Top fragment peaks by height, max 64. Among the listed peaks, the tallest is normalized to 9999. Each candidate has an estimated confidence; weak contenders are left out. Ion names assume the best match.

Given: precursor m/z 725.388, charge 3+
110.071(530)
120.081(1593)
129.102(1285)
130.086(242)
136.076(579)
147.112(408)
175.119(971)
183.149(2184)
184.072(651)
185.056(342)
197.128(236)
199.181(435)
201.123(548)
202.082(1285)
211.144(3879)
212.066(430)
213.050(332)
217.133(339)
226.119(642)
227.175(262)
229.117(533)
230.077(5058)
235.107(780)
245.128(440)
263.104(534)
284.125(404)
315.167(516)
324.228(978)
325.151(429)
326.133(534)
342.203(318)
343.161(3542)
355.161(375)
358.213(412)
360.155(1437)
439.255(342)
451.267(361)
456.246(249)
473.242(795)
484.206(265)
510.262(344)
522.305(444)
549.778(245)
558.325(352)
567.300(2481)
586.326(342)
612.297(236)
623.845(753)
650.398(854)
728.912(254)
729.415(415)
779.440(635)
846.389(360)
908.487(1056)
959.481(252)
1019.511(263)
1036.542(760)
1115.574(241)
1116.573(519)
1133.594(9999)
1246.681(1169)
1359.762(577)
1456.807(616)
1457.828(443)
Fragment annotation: y1 +R (175.119), y3 +YI (451.267), y4 +A (522.305), y5 +K (650.398), y6 +E (779.440), y7 +E (908.487), y8 +Q (1036.542), y9 +P (1133.594), y9(2+) (567.300), y10 +L (1246.681), y10(2+) (623.845), y11 +L (1359.762), y12 +P (1456.807), y12(2+) (728.912), b2 +ND (230.077), b3 +L (343.161), b4 +I (456.246), y8-NH3 (1019.511), y8-NH3(2+) (510.262), y9-NH3 (1116.573), b2-H2O (212.066), b2-NH3 (213.050), b3-H2O (325.151), b3-NH3 (326.133), a2 (202.082), a3 (315.167), PL-CO internal (183.149), LI-CO internal (199.181), DL-CO internal (201.123), PL internal (211.144), FP-CO internal (217.133), PQ internal (226.119), LI internal (227.175), DL internal (229.117), AY internal (235.107), FP internal (245.128), DF internal (263.104), PLL internal (324.228), DLI internal (342.203), PQE internal (355.161), FPL internal (358.213), DFP internal (360.155), IDFP internal (473.242), PQEE internal (484.206), PQEEK internal (612.297), immonium F (120.081), immonium Y (136.076), y12(2+) 13C (729.415)
Sequence: NDLIDFPLLPQEEKAYIR
Confidence in the match: 99%
Formula: C100H156N24O30; Monoisotopic mass: 2173.1419 Da; Share of listed intensity explained: 89%; Cleavages seen: 14 of 17; Observed mass: 2173.142 Da

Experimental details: Sample conditions: run type: standard. Method used for fragmentation: HCD. These are synthetic peptides, not a digest.